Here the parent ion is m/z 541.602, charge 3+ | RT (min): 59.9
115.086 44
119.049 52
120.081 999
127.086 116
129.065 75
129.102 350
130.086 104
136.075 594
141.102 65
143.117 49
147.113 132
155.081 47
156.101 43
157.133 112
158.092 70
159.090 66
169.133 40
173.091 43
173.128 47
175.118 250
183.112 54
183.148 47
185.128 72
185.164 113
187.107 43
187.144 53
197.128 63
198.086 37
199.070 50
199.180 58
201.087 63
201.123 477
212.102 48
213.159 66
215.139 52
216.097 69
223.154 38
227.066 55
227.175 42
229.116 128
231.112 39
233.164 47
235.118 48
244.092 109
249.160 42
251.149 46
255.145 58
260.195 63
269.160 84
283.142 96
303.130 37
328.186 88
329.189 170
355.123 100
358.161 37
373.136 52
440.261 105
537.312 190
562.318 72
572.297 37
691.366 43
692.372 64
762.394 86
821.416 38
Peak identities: 120.08 immonium F | 201.12 a2+ | 129.10 y1-H2O+ | 147.11 y1+ | 229.12 b2+ | 130.09 y1-NH3+ | 355.12 int(EDQ-H2O) | 762.39 y7+ | 562.32 y5+ | 260.20 y2+ | 373.14 int(EDQ) | 691.37 y6+ | 303.13 int(SSQ) | 358.16 b3+
Likeliest peptide: DIEDQFLAESSQLK (99%)
Chemical formula: C70H111N17O27 | Calculated monoisotopic mass: 1621.7835 Da | Bond coverage: 7 of 13 | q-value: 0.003 | Precursor neutral mass: 1621.784 Da | Order not shown by the fragments: D1-I2, D4-L7, S10-Q12

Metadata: Cleavage enzyme: trypsin. Fragmentation | HCD.